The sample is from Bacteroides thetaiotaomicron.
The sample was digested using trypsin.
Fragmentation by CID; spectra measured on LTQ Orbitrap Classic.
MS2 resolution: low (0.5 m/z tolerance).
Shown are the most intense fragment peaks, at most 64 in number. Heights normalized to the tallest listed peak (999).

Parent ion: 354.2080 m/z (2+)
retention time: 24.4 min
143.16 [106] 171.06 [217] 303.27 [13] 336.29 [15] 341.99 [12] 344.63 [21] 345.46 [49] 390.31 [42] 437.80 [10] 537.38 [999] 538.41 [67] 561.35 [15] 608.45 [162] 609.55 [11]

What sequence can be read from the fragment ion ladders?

The 2+ precursor at m/z 354.2080 corresponds to a neutral mass of 706.401 Da.

y ladder from the C-terminus, baseline water + proton = 19.018:
y? 303.27: +284.25 = a gap consistent with F + H, or H + M(+15.99), or K/Q + R
y? 390.31: +87.04 = S
y? 537.38: +147.07 = F
y? 608.45: +71.07 = A
What is left from the last y ion to MH+: 98.96 = V

The b series is read from the N-terminus and starts from a proton (1.007):
b2 171.06: +170.05 = a gap consistent with A + V, or G + L/I
b? 561.35: +390.29 = an unresolved gap
What remains between the final b ion and the whole peptide (MH+, less water)? 128.05 = K/Q

The complement of y 303.27 lies 156.20 from b 561.35: a gap consistent with R, or G + V

Reading, N- to C-terminus: VAFS{156.20}(K/Q) (unresolved stretches are given as masses).

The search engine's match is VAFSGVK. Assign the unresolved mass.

156.20: GV, 156.090 by calculation
Peptide mass: 706.401 Da (calculated).

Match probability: 99%
Identified fragments:
mz,ion
537.38,y5
171.06,b2
608.45,y6
143.16,a2
538.41,y5 M+1
345.46,precursor-H2O++
390.31,y4
561.35,b6
303.27,y3
609.55,y6 M+1